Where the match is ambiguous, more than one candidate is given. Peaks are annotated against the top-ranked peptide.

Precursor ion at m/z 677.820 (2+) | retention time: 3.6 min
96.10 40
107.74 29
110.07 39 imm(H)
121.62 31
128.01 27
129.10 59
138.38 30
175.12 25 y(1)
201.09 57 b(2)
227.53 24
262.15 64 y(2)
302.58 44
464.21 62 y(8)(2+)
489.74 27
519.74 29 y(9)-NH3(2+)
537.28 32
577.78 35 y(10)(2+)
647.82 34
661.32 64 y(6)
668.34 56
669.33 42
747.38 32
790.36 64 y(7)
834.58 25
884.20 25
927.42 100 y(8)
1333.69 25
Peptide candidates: {"AEVQHEAQAESR": 0.99}
Modifications: none; Molecular formula: C54H87N19O22; Monoisotopic mass: 1353.6273 Da; Bond coverage: 6 of 11; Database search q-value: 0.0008; Species: Aspergillus brasiliensis; Order taken from the database: A1-E2, V3-Q4, A7-E10

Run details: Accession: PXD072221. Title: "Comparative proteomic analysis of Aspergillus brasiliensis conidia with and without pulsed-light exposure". The sample was taken from Aspergillus brasiliensis CBS 101740. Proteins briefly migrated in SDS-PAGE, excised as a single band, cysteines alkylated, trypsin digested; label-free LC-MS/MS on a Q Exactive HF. Sample conditions: strain: CBS 101740; material: conidia; treatment: untreated control; dose: 0 J/cm2. Proteolytic enzyme: trypsin. Source instrument: Q Exactive HF.